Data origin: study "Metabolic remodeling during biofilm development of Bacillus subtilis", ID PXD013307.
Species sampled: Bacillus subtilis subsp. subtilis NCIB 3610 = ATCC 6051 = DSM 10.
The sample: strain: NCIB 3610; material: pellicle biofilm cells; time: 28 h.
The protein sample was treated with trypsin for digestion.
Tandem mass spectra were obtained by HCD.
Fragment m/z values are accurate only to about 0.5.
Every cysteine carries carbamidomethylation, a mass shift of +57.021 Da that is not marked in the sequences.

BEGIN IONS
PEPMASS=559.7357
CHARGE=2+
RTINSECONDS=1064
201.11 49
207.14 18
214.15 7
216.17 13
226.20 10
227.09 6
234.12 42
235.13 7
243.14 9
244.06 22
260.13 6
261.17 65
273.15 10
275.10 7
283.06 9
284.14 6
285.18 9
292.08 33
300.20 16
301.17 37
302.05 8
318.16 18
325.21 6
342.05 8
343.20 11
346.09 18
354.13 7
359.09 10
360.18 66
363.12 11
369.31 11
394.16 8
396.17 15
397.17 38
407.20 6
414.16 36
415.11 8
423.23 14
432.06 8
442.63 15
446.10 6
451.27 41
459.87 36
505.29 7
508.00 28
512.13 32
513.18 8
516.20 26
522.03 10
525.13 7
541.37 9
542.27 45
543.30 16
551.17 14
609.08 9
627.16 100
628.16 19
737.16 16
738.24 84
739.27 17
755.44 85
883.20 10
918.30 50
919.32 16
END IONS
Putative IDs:
1. EAYQDDYSK (near certain, 99%)
Modifications: none
Molecular formula: C48H67N11O20
Calculated monoisotopic mass: 1117.4564 Da
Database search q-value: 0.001
Source protein: Glutamate synthase [NADPH] large chain (gltA, P39812)
Protein positions: 774-782
Neutral mass: 1117.457 Da
Order taken from the database: E1-A2, S8-K9
Labelled peaks: b2 (201.11); y2-H2O (216.17); y2 (234.12); b3-H2O (346.09); y3 (397.17); y7^2 (459.87); y4 (512.13); y4 13C (513.18); y5 (627.16); y5 13C (628.16); y6 (755.44); y7 (918.30); y7 13C (919.32)